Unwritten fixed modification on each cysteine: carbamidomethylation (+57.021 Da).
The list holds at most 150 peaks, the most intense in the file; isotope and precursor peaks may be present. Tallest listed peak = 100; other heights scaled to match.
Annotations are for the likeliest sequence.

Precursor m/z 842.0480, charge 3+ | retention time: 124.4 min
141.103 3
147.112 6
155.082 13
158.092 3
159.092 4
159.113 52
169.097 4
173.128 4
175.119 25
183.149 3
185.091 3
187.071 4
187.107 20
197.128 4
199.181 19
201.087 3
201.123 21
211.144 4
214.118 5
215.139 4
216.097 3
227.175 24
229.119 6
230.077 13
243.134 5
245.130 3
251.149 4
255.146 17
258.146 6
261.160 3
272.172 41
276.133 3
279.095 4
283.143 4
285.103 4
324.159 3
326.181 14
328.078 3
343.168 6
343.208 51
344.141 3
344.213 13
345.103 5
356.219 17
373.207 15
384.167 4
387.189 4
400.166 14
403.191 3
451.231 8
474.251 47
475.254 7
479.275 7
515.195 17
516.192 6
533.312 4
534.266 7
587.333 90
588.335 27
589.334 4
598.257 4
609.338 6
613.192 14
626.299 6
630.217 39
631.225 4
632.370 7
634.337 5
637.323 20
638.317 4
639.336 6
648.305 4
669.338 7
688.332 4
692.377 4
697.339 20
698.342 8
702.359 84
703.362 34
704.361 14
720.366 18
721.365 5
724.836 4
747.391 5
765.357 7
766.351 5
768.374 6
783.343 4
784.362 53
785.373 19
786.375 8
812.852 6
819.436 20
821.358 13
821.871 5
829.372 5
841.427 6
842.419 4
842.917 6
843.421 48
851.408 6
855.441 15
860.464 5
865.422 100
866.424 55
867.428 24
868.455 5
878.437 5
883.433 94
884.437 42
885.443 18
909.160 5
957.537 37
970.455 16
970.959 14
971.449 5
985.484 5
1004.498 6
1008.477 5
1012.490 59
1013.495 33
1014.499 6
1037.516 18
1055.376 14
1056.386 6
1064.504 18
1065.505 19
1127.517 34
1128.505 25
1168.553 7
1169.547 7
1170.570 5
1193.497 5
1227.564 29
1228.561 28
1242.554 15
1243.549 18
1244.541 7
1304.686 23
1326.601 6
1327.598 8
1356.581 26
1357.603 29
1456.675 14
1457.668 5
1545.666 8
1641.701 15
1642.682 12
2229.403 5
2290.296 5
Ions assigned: 175.119 y1 +R, 272.172 y2 +P, 343.208 y3 +A, 474.251 y4 +M, 587.333 y5 +L, 702.359 y6 +D, 865.422 y7 +Y, 1012.490 y8 +F, 1127.517 y9 +D, 1242.554 y10 +D, 1356.581 y11 +N, 1641.701 y14 +PGM, 821.358 y14^2+, 187.107 b2 +SV, 258.146 b3 +A, 387.189 b4 +E, 637.323 b6 +LH, 784.362 b7 +M(ox), 883.433 b8 +V, 1037.516 b10 +PG, 1168.553 b11 +M, 158.092 y1-NH3, 255.146 y2-NH3, 326.181 y3-NH3, 229.119 y4-NH3^2+, 343.168 y6-NH3^2+, 812.852 y14-NH3^2+, 169.097 b2-H2O, 720.366 b7-CH4SO, 819.436 b8-CH4SO, 1642.682 b15-NH3, 159.113 a2, 609.338 a6, 855.441 a8, 155.082 internal PG, 197.128 internal VP, 201.087 internal AE, 215.139 internal EL-CO, 230.077 internal ND, 243.134 internal EL, 245.130 internal LM, 251.149 internal LH, 279.095 internal YD, 285.103 internal HM(ox), 345.103 internal NDD, 384.167 internal HM(ox)V, 400.166 internal PGMN, 630.217 internal PGMNDD, 344.213 y3 isotope, 475.254 y4 isotope, 588.335 y5 isotope, 589.334 y5 2nd isotope, 631.225 internal PGMNDD isotope, 703.362 y6 isotope, 704.361 y6 2nd isotope, 721.365 b7-CH4SO isotope, 866.424 y7 isotope, 867.428 y7 2nd isotope, 884.437 b8 isotope, 885.443 b8 2nd isotope, 1013.495 y8 isotope, 1014.499 y8 2nd isotope, 1169.547 b11 isotope, 1243.549 y10 isotope
Ranking:
  SVAELHM(ox)VPGMNDDFYDLMAPR (0.99)
Modified residues: oxidation on M7
Formula: C109H166N28O35S3
Mass error: -0.4 ppm
Bond coverage: 18 of 21
Source protein: General secretory pathway protein K (Bd1587, Q6MMN9)
Protein positions: 212-233
Neutral mass: 2523.122 Da
Order not fixed by the main ion series: S1-V2, L5-H6, P9-G10
Likely also present: ILEVYGELQGEFER (2+, m/z 841.43): 227.175 b2, 356.219 b3, 451.231 y3, 765.357 y6, 878.437 y7, 1064.504 y9, 1227.564 y10

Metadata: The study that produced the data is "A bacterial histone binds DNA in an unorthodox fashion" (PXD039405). Conditions of this sample: organism: Bdellovibrio bacteriovorus; material: cells; extract: whole cell extract; method: Q Exactive, HCD, 120 min gradient. Digested with trypsin. Spectra were acquired by HCD fragmentation.